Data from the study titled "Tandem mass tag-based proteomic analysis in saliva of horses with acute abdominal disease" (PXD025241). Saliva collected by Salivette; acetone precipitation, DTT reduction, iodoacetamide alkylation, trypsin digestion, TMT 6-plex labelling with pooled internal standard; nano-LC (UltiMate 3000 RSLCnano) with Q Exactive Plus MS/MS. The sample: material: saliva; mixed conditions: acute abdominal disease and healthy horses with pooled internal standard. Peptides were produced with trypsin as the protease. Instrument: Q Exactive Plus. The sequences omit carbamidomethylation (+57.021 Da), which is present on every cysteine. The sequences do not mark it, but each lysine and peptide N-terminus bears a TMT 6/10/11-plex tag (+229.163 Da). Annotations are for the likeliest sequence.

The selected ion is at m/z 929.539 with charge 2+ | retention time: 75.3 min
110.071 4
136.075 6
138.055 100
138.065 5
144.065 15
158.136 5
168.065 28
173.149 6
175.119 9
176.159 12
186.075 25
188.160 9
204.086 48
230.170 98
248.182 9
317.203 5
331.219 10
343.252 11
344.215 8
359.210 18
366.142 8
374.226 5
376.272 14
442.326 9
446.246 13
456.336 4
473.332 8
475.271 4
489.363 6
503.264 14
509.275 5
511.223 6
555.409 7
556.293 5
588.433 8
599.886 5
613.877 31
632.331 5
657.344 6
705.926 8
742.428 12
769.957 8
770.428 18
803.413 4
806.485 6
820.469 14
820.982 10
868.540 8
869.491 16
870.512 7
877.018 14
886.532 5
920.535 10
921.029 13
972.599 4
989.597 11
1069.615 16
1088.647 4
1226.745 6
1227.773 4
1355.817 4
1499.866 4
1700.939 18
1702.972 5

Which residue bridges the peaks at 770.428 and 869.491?
The two peaks differ by 99.063; this matches valine (V), residue mass 99.068.

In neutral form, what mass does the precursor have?
From (m/z − 1.00728) × 2 we get 1857.063 Da.

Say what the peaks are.
230.17 [intact tag], 331.22 [a1], 359.21 [b1], 446.25 [b2], 475.27 [a3], 503.26 [b3], 613.88 [b8 2+], 632.33 [y6], 657.34 [b5], 705.93 [b10 2+], 742.43 [a6], 769.96 [b11 2+], 770.43 [b6], 820.47 [b12 2+], 869.49 [b7], 877.02 [b13 2+], 920.54 [precursor-H2O 2+], 921.03 [precursor-NH3 2+], 989.60 [y7], 1088.65 [y8], 1226.75 [b8], 1355.82 [y11], 1499.87 [y13]

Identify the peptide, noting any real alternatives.
ESGPGLVKPSQTLS
Assignment confidence: confident

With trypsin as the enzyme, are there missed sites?
Missed sites: 0.